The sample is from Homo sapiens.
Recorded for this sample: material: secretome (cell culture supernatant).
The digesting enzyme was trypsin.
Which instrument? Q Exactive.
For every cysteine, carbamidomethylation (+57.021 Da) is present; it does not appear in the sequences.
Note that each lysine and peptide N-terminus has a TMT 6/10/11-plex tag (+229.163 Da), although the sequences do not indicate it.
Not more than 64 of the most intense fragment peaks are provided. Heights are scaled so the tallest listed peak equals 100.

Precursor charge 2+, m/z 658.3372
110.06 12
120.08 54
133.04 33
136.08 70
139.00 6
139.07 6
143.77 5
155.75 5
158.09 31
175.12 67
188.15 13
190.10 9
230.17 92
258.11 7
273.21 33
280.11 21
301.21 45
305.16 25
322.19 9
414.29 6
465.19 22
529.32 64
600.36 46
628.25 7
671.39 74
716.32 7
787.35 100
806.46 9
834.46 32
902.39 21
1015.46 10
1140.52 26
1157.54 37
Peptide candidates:
1) ALDAAYCFR 99%
Formula: C56[13C]4H91N14[15N]O16S
Precursor mass error: +0.4 ppm
Share of listed intensity explained: 86%
Bond coverage: 8 of 8
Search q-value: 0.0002
Source protein: Transforming growth factor beta-2 proprotein (TGFB2, P61812)
Location: 303-311
Order not fixed by the main ion series: none
Peak identities:
y6 787.35
cleaved tag 230.17
b5 671.39
imm(Y) 136.08
y1 175.12
b3 529.32
imm(F) 120.08
b4 600.36
b1 301.21
a1 273.21
imm(C(cam)) 133.04
b6 834.46
y1-NH3 158.09
y2-NH3 305.16
y3-NH3 465.19
y7 902.39
y8 1015.46
a6 806.46
y2 322.19
internal DAA 258.11
y4-NH3 628.25
y5 716.32
b2 414.29